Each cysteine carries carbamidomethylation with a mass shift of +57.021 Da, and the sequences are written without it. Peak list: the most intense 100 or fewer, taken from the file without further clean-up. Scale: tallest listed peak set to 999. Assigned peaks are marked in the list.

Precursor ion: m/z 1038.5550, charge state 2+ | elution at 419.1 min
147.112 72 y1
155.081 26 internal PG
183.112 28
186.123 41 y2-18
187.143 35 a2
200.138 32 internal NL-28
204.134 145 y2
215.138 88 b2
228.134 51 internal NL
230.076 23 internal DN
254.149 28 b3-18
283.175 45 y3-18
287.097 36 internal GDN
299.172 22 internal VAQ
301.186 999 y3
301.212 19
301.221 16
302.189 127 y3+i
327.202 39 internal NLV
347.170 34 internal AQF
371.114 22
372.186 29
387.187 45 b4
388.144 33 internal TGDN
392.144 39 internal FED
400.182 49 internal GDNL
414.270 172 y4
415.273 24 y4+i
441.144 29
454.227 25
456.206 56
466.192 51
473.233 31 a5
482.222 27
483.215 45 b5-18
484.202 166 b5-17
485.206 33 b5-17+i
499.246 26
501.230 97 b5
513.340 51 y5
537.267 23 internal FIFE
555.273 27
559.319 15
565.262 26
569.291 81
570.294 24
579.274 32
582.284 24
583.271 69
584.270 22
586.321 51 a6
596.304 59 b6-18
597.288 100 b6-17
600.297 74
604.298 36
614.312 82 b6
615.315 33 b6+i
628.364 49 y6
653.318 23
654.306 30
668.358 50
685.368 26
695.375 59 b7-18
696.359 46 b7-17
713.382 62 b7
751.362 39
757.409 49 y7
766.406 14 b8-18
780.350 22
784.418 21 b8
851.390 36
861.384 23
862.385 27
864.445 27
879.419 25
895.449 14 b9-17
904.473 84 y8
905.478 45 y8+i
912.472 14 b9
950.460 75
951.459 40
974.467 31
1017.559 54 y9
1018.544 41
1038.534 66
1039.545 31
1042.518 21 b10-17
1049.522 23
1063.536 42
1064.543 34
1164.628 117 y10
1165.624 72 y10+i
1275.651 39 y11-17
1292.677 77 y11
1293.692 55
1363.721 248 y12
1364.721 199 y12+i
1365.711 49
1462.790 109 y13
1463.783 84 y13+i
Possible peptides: {"LTGDNLVAQFIFEDVLPGK": "99%"}
PTMs: none; Chemical formula: C96H150N22O29; Monoisotopic mass: 2075.0939 Da; Error: +0.7 ppm; Backbone bonds with an ion: 16 of 18; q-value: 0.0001; Observed mass: 2075.095 Da; Order not fixed by the main ion series: L1-T2, G3-D4

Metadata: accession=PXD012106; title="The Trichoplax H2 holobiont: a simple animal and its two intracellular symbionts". The material is from Trichoplax sp. H2. The sample: material: whole animals. Digestion of the proteins employed trypsin. The peptide ions were fragmented by HCD; the mass spectrometer was Q Exactive.